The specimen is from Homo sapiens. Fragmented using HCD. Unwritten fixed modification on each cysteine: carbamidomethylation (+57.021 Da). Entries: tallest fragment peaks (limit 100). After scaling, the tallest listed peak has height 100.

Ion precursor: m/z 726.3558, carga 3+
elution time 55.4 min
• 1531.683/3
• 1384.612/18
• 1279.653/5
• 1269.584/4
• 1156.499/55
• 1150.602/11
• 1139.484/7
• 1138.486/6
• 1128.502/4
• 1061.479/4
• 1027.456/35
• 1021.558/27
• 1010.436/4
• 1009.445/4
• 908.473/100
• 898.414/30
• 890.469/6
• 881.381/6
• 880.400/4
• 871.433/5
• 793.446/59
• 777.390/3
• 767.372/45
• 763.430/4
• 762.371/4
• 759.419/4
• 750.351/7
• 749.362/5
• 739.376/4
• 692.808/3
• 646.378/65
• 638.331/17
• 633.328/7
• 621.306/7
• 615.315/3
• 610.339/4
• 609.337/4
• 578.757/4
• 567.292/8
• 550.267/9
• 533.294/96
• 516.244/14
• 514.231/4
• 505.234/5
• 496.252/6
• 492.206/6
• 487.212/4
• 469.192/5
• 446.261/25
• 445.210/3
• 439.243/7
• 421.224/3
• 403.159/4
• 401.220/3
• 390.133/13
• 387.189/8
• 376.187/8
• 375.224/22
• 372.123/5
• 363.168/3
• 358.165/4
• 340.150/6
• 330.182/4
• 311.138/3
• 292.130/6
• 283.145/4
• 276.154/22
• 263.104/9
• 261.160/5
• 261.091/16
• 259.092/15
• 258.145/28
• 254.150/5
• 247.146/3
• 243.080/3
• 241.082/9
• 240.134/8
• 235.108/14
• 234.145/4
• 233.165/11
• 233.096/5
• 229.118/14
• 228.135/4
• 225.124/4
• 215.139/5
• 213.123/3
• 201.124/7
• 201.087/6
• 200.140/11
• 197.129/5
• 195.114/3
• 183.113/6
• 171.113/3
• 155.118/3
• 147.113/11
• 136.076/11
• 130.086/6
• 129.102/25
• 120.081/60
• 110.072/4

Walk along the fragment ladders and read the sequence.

Precursor m/z 726.3558, charge 3+, neutral mass 2176.046 Da.

Start at 19.018 (water plus a proton) and follow the y series from the C-terminus:
y1 147.113: +128.095 = K
y2 276.154: +129.041 = E
y3 375.224: +99.070 = V
y4 446.261: +71.037 = A
y5 533.294: +87.033 = S
y6 646.378: +113.084 = L/I
y7 793.446: +147.068 = F
y8 908.473: +115.027 = D
y9 1021.558: +113.085 = L/I
y10 1150.602: +129.044 = E
y11 1279.653: +129.051 = E
Going from the last y ion to the whole peptide (MH+): 897.40 = a gap, left open

Take a proton (1.007) as the start and read the b series from the N-terminus:
b(n) 567.292: +566.285 = a gap, left open
b(n) 638.331: +71.039 = A
b(n) 767.372: +129.041 = E
b(n) 898.414: +131.042 = M
b(n) 1027.456: +129.042 = E
b(n) 1156.499: +129.043 = E
b(n) 1269.584: +113.085 = L/I
b(n) 1384.612: +115.028 = D
b(n) 1531.683: +147.071 = F

Putting the steps together: <gap 566.285>AEMEELDFLSAVEK. This is not a full sequence. L is written for L/I.

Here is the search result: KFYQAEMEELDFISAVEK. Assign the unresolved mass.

KFYQ weighs 566.285, for the gap of 566.285.
Total: 2176.040 Da calculated, 2176.046 Da from the precursor.

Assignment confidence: 0.99
Peak identities: immonium F at 120.081 | y1-H2O at 129.102 | y1-NH3 at 130.086 | immonium Y at 136.076 | y1 at 147.113 | internal-AV at 171.113 | internal-IS-H2O at 183.113 | internal-AE at 201.087 | internal-IS at 201.124 | internal-LD at 229.118 | internal-EM-CO at 233.096 | internal-FI-CO at 233.165 | internal-DF-CO at 235.108 | internal-EE-H2O at 241.082 | internal-EM-H2O at 243.080 | y2-H2O at 258.145 | internal-EE at 259.092 | internal-EM at 261.091 | internal-FI at 261.160 | internal-DF at 263.104 | y2 at 276.154 | internal-FY-CO at 283.145 | internal-YQ at 292.130 | internal-FY at 311.138 | internal-YQA at 363.168 | internal-EME-H2O at 372.123 | y3 at 375.224 | internal-LDF at 376.187 | internal-SAVE at 387.189 | internal-EME at 390.133 | b3-H2O at 421.224 | y4 at 446.261 | internal-YQAE at 492.206 | internal-ELDF at 505.234 | b8^2 at 514.231 | y5 at 533.294 | b4-NH3 at 550.267 | b4 at 567.292 | b9^2 at 578.757 | a5 at 610.339 | b5-NH3 at 621.306 | b5 at 638.331 | y6 at 646.378 | b11^2 at 692.808 | a6 at 739.376 | b6-H2O at 749.362 | b6-NH3 at 750.351 | b6 at 767.372 | y7 at 793.446 | b7-H2O at 880.400 | b7-NH3 at 881.381 | y8-H2O at 890.469 | b7 at 898.414 | y8 at 908.473 | b8-H2O at 1009.445 | b8-NH3 at 1010.436 | y9 at 1021.558 | b8 at 1027.456 | a9 at 1128.502 | b9-H2O at 1138.486 | b9-H2O isotope at 1139.484 | y10 at 1150.602 | b9 at 1156.499 | b10 at 1269.584 | y11 at 1279.653 | b11 at 1384.612 | b12 at 1531.683